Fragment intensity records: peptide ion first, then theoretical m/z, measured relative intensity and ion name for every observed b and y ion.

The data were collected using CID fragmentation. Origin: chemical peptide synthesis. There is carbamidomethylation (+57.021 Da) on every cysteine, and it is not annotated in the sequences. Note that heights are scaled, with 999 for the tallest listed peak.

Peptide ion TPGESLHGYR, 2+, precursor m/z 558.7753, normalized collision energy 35
175.119 27 y1
199.108 27 b2
256.129 36 b3
323.177 10 y5²⁺
338.182 38 y2
366.693 64 y6²⁺
385.172 85 b4
390.188 1 b8²⁺
395.204 271 y3
431.214 35 y7²⁺
459.725 680 y8²⁺
472.204 28 b5
508.251 999 y9²⁺
532.263 362 y4
585.288 25 b6
645.347 125 y5
722.347 67 b7
732.379 346 y6
779.368 18 b8
861.421 120 y7
918.443 294 y8
942.432 33 b9
1015.496 17 y9

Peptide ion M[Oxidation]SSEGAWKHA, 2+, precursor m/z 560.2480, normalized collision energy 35
227.114 852 y2
235.075 672 b2
322.107 95 b3
335.177 44 y6²⁺
355.209 217 y3
443.214 371 y8²⁺
447.195 89 b8²⁺
451.149 252 b4
486.730 147 y9²⁺
508.171 62 b5
515.724 999 b9²⁺
541.288 626 y4
579.208 93 b6
612.325 132 y5
669.347 967 y6
765.287 226 b7
798.389 406 y7
885.421 505 y8
893.382 271 b8
972.453 147 y9

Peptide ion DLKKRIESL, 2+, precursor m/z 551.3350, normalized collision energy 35
219.134 22 y2
229.118 9 b2
243.158 48 b4²⁺
309.184 2 y5²⁺
321.208 5 b5²⁺
348.177 12 y3
357.213 72 b3
373.232 12 y6²⁺
377.750 4 b6²⁺
437.279 275 y7²⁺
442.272 219 b7²⁺
461.261 4 y4
485.788 967 b8²⁺
493.821 999 y8²⁺
617.362 119 y5
641.409 20 b5
745.457 258 y6
754.493 28 b6
873.552 47 y7
883.536 29 b7
970.568 9 b8